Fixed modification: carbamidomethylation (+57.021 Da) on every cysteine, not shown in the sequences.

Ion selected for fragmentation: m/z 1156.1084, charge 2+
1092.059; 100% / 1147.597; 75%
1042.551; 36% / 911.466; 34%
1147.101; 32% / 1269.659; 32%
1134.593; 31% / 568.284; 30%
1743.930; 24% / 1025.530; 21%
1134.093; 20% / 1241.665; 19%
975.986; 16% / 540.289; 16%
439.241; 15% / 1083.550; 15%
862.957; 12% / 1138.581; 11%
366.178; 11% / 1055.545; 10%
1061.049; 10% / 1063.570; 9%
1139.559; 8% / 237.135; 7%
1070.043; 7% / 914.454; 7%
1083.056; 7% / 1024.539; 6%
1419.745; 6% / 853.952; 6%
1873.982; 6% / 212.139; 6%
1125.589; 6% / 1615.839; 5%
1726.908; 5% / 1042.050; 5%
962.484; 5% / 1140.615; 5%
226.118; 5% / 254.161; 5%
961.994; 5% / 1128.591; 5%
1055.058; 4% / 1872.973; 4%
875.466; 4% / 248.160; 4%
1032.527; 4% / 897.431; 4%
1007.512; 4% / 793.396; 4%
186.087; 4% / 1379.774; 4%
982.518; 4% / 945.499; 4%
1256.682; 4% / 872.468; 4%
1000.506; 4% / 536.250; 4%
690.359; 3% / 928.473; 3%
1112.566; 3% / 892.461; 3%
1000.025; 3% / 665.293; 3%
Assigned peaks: 248.16 is y2 +TK, 945.50 is y8, 1042.55 is y9 +P, 1256.68 is y11 +TL, 1419.75 is y12 +Y, 1743.93 is y15 +PQV, 872.47 is y15++, 1872.97 is y16 +E, 1063.57 is y18++ +PR, 186.09 is b2 +GQ, 439.24 is b4 +PR, 568.28 is b5 +E, 793.40 is b7 +PQ, 892.46 is b8 +V, 1269.66 is b11 +YTL, 853.95 is b15++, 911.47 is b16++ +D, 975.99 is b17++ +E, 1032.53 is b18++ +L, 1083.06 is b19++ +T, 928.47 is y8-NH3, 1024.54 is y9-H2O, 1025.53 is y9-NH3, 1726.91 is y15-NH3, 1055.06 is y18-NH3++, 540.29 is a5, 1241.67 is a11, 1147.10 is prec-H2O++, 1147.60 is prec-NH3++, 226.12 is internal-QP, 254.16 is internal-PR, 1083.55 is b19++ iso1, 1873.98 is y16 iso1
Peptide: GQPREPQVYTLPPSRDELTK - 99%
Modifications: none; Bonds covered: 13 of 19; Neutral mass: 2310.202 Da; Stretches of unproven order: G1-Q2, P3-R4, P6-Q7, T10-L11, P13-R15

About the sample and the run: This sample is of Homo sapiens origin. Enzyme: trypsin. The spectra were recorded with HCD fragmentation.